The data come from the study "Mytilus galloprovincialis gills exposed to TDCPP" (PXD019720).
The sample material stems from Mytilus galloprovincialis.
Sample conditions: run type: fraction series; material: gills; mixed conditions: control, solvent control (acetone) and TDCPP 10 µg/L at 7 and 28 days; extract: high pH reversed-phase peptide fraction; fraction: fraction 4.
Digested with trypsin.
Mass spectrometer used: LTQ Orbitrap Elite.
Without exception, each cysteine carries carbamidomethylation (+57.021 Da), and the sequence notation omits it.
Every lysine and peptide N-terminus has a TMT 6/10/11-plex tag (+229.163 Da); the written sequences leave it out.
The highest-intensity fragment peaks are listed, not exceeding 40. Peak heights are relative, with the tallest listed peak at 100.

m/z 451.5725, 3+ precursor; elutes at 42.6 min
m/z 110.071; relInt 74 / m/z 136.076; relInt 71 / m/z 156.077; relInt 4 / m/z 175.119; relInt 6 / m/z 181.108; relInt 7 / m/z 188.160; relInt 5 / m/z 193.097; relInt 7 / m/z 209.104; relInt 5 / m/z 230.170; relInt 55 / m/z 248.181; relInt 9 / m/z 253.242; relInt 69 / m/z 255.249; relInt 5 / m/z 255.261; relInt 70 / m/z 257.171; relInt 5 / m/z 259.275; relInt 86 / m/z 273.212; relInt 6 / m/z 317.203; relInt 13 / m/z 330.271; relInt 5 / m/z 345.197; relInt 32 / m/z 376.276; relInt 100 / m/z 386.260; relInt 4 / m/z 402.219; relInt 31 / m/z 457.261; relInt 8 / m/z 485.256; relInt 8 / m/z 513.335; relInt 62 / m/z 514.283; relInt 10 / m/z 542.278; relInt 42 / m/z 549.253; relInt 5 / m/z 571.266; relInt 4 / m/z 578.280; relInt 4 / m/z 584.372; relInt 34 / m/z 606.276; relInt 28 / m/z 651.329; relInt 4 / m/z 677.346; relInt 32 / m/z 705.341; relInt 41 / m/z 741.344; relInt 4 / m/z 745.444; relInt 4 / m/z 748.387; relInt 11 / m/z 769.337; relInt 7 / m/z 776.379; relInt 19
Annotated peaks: {"y1": 376.276, "Imm-H": 110.071, "Imm-Y": 136.076, "y2": 513.335, "tag ion": 230.170, "b4-CH4SO": 542.278, "b5-CH4SO": 705.341, "y3": 584.372, "b1": 345.197, "b2": 402.219, "b4": 606.276, "b6-CH4SO": 776.379, "a1": 317.203, "b3-CH4SO": 485.256, "b5": 769.337, "internal AH-CO": 181.108, "y2++": 257.171, "b3": 549.253, "internal AH": 209.104, "a4": 578.280, "a5": 741.344}
Possible identities:
- N[Deamidated]GM[Oxidation]GYAHK [near certain]
Error: -0.3 ppm; Cleavages seen: 7 of 7; Organism: Mytilus galloprovincialis; Precursor neutral mass: 1351.696 Da